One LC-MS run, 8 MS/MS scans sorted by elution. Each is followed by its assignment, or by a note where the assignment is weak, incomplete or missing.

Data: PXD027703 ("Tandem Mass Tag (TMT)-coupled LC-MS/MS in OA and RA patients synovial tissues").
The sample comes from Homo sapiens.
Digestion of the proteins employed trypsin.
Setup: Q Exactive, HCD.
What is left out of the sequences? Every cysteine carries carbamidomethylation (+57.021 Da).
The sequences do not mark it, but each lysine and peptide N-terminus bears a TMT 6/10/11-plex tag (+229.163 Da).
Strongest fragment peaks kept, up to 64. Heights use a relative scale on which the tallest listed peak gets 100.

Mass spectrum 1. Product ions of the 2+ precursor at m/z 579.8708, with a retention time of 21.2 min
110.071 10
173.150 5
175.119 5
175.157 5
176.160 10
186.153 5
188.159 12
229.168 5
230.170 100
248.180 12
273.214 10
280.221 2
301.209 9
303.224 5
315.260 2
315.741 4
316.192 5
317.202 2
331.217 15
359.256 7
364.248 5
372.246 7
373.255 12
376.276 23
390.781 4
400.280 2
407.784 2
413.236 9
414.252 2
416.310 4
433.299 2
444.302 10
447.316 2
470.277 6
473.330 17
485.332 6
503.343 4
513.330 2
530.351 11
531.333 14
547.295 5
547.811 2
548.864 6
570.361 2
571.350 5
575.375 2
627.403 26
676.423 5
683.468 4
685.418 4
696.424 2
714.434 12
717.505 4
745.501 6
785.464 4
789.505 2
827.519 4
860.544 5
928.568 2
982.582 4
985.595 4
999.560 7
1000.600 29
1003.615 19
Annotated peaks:
ion	m/z
y_1 +K	376.276
y_2 +P	473.330
y_3 +G	530.351
y_4 +P	627.403
y_5 +S	714.434
y_6 +L	827.519
b_1 +T	331.217
b_2 +L	444.302
b_3 +S	531.333
y_5-H2O	696.424
b_3-H2O	513.330
a_1	303.224
a_2	416.310
a_3	503.343
precursor-H2O(2+)	570.361
cleaved tag	230.170
ID: TLSPGPK selected as M+1
Confidence in the match: 0.50
Other candidates: TISPGPK selected as M+1 [0.50]
I/L variants: identical fragment masses.

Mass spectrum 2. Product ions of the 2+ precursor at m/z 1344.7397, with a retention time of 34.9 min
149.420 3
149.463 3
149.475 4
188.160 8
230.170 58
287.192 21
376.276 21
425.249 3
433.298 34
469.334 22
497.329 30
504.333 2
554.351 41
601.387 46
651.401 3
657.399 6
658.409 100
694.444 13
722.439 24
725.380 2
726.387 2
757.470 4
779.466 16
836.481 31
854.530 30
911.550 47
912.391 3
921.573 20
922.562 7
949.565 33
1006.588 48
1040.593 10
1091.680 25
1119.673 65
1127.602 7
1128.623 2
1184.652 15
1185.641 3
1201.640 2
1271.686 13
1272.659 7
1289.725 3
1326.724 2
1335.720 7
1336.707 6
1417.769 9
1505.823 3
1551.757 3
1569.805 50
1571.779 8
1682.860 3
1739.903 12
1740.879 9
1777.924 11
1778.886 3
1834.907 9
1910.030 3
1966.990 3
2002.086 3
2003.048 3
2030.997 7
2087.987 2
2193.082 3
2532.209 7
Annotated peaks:
ion	m/z
y_1 +K	376.276
y_2 +G	433.298
y_3 +A	504.333
y_4 +P	601.387
y_5 +G	658.409
y_6 +V	757.470
y_7 +P	854.530
y_8 +G	911.550
y_9 +E	1040.593
y_11 +GS	1184.652
y_12 +S	1271.686
y_15 +P(ox)GQ	1569.805
y_17 +GL	1739.903
y_19 +GI	1910.030
y_25(2+)	1201.640
b_1 +G	287.192
b_3 +PL	497.329
b_4 +G	554.351
b_5 +P	651.401
b_6 +A	722.439
b_7 +G	779.466
b_8 +G	836.481
b_9 +I	949.565
b_10 +G	1006.588
b_11 +L	1119.673
b_18	1777.924
a_3	469.334
a_6	694.444
a_9	921.573
a_11	1091.680
precursor-H2O(2+)	1335.720
cleaved tag	230.170
ID: GPLGPAGGIGLP(ox)GQSGSEGPVGPAGK
Confidence in the match: 0.75
Other candidates: none in contention

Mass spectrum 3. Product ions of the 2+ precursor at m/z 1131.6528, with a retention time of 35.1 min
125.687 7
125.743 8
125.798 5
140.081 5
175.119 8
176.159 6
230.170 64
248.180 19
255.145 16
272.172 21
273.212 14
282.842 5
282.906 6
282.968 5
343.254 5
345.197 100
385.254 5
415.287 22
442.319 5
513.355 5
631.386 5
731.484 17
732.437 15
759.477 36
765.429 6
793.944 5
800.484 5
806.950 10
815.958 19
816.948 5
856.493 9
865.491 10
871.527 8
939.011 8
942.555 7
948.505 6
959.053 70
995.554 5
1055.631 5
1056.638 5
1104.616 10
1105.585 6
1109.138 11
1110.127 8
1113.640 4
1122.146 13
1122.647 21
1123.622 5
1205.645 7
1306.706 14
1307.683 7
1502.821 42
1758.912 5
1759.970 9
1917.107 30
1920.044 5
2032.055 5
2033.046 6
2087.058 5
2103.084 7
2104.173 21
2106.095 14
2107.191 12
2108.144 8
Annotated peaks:
ion	m/z
y_1 +R	175.119
y_2 +P	272.172
y_3 +L	385.254
y_5 +VF	631.386
y_6 +T	732.437
y_8 +SE	948.505
y_10 +GV	1104.616
y_11 +T	1205.645
y_12 +T	1306.706
y_14 +PV	1502.821
y_16 +GK	1917.107
y_16(2+)	959.053
b_1 +N(deam)	345.197
b_3 +GK	759.477
b_6 +PVT	1056.638
b_11(2+)	765.429
b_12(2+) +T	815.958
b_13(2+) +V	865.491
b_14(2+) +F	939.011
b_15(2+) +L	995.554
y_2-NH3	255.145
b_12-H2O(2+)	806.950
b_13-H2O(2+)	856.493
a_3	731.484
precursor-H2O(2+)	1122.146
precursor-NH3(2+)	1122.647
internal-GK	415.287
cleaved tag	230.170
ID: N(deam)GKPVTTGVSETVFLPR selected as M+1
Confidence in the match: 0.90
Other candidates: none in contention
Chemical formula: C96[13C]8H171N23[15N]2O30 | Taxon: Homo sapiens

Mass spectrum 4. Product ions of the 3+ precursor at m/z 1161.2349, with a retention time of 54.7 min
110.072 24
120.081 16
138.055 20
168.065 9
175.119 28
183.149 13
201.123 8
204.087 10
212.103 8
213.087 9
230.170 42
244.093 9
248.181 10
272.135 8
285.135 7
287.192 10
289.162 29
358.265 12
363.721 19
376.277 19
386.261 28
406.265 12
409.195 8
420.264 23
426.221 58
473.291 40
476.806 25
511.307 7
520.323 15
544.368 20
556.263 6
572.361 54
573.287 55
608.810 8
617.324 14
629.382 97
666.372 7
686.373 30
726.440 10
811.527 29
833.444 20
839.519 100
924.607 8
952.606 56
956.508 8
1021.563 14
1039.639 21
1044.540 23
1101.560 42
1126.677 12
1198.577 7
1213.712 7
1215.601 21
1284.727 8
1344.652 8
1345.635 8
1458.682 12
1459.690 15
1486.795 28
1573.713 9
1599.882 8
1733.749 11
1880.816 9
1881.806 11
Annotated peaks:
ion	m/z
y_1 +R	175.119
y_2 +N	289.162
y_3 +H	426.221
y_4 +F	573.287
y_5 +L	686.373
y_6 +F	833.444
y_8 +PN	1044.540
y_9 +G	1101.560
y_10 +N	1215.601
y_11 +E	1344.652
y_12 +N	1458.682
y_13 +D	1573.713
y_14 +C	1733.749
y_15 +F	1880.816
b_1 +G	287.192
b_2 +V	386.261
b_3 +S	473.291
b_4 +V	572.361
b_5 +G	629.382
b_6 +P	726.440
b_7 +I	839.519
b_8 +L	952.606
b_9 +S	1039.639
b_10 +S	1126.677
b_12 +SA	1284.727
b_14 +SD	1486.795
b_15 +I	1599.882
y_2-NH3	272.135
y_3-NH3	409.195
y_4-NH3	556.263
y_10-NH3	1198.577
a_2	358.265
a_4	544.368
a_7	811.527
a_8	924.607
internal-LS	201.123
internal-PN	212.103
internal-NE	244.093
internal-FH	285.135
imm(H)	110.072
imm(F)	120.081
cleaved tag	230.170
y_12 iso1	1459.690
y_15 iso1	1881.806
ID: GVSVGPILSSSASDIFCDNENGPNFLFHNR selected as M+2
Confidence in the match: 0.99
Other candidates: none in contention
Chemical formula: C149[13C]4H232N41[15N]O49S | Taxon: Homo sapiens

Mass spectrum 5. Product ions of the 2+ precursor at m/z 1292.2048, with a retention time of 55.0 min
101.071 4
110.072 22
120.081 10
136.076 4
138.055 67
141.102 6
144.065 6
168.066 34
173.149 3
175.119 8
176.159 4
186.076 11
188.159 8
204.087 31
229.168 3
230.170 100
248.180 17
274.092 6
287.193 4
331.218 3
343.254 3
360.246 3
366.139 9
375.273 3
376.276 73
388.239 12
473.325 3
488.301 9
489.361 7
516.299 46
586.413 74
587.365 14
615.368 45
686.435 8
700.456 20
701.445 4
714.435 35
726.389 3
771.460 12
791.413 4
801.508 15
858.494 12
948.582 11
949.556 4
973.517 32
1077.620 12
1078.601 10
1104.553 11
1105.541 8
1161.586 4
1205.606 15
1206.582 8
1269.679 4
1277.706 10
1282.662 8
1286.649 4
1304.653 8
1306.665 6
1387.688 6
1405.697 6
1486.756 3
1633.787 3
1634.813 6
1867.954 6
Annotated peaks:
ion	m/z
y_1 +K	376.276
y_2 +L	489.361
y_3 +P	586.413
y_4 +N	700.456
y_5 +T	801.508
y_6 +F	948.582
y_7 +E	1077.620
y_15	1867.954
b_1 +G	287.193
b_2 +T	388.239
b_3 +Q	516.299
b_4 +V	615.368
b_5 +V	714.435
b_6 +G	771.460
b_7 +S	858.494
b_8 +D	973.517
b_9 +M	1104.553
b_10 +T	1205.606
b_11-H2O	1286.649
a_2	360.246
a_3	488.301
imm(Q)	101.071
imm(F)	120.081
cleaved tag	230.170
ID: GTQVVGSDMTVTVEFTNPLK selected as M+2
Confidence in the match: 0.99
Other candidates: none in contention
Chemical formula: C108[13C]8H191N25[15N]2O36S | Taxon: Homo sapiens

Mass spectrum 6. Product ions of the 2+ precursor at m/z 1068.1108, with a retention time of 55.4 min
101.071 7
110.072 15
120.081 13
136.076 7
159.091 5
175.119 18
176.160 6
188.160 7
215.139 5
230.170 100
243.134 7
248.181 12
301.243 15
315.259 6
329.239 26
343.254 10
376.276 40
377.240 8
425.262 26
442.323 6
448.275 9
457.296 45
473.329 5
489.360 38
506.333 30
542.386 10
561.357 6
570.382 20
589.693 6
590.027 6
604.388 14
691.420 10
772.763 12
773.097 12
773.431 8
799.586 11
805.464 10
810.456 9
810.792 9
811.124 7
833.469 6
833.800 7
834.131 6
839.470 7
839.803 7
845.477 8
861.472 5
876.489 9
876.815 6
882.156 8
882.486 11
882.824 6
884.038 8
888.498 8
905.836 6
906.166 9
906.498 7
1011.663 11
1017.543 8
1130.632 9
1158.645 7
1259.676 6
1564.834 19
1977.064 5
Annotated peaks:
ion	m/z
y_1 +R	175.119
y_3 +LH	425.262
y_13	1564.834
y_14(2+) +L	839.470
b_1 +V	329.239
b_2 +Q	457.296
b_3 +L	570.382
a_1	301.243
a_3	542.386
imm(Q)	101.071
imm(H)	110.072
cleaved tag	230.170
ID: VQLPTETLQELLDLHR selected as M+1
Confidence in the match: 0.70
Other candidates: none in contention

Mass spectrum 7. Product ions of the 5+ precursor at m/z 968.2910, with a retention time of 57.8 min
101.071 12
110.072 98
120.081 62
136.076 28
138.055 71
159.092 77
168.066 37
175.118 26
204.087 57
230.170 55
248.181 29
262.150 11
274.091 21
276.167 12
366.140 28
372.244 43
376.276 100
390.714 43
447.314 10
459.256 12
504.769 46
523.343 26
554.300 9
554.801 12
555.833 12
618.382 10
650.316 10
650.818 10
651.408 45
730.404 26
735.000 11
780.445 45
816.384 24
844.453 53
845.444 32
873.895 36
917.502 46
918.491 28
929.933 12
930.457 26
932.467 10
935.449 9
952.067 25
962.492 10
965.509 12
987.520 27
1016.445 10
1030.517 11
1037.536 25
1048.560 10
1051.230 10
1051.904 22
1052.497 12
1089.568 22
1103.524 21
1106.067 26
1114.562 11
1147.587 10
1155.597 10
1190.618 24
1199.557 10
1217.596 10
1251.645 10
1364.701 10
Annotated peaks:
ion	m/z
y_1 +K	376.276
y_2 +F	523.343
y_3 +Q	651.408
y_4 +E	780.445
y_5 +H	917.502
y_5(2+)	459.256
y_7 +TA	1089.568
y_8 +T	1190.618
y_16(2+)	1037.536
y_17(2+) +H	1106.067
y_18(2+) +V	1155.597
b_2 +AA	372.244
b_5 +PFN	730.404
b_6 +N	844.453
b_7 +W	1030.517
imm(Q)	101.071
imm(H)	110.072
imm(F)	120.081
imm(W)	159.092
cleaved tag	230.170
ID: AAPFNNWM(ox)EGAMEDLQDTFIVHTIEEIQGLTTAHEQFK selected as M+1
Confidence in the match: 0.45
Other candidates: AAPFNNWMEGAM(ox)EDLQDTFIVHTIEEIQGLTTAHEQFK selected as M+1 [0.35]
The doubt is over which residue is modified.
Taxon: Homo sapiens

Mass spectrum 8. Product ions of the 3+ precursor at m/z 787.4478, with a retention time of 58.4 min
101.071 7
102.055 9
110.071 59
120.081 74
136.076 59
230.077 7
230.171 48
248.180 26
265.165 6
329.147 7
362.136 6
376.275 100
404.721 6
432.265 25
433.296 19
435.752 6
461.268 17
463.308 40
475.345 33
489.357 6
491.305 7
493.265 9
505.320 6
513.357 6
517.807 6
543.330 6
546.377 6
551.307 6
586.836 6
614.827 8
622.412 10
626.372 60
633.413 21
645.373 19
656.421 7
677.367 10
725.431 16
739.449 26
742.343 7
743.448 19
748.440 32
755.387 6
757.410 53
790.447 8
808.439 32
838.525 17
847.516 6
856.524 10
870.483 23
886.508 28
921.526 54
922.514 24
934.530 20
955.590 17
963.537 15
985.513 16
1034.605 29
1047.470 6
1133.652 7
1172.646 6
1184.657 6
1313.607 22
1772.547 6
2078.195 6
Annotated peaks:
ion	m/z
y_1 +K	376.275
y_2 +V	475.345
y_4 +GT	633.413
y_5 +D	748.440
y_6 +V	847.516
y_7 +S	934.530
b_5	645.373
b_6 +Y	808.439
b_7 +L	921.526
b_8 +L	1034.605
imm(E)	102.055
imm(Y)	136.076
cleaved tag	230.171
ID: ASVTGYLLVYESVDGTVK selected as M+1
Confidence in the match: 0.99
Other candidates: none in contention
Chemical formula: C102[13C]8H177N21[15N]2O33 | Taxon: Homo sapiens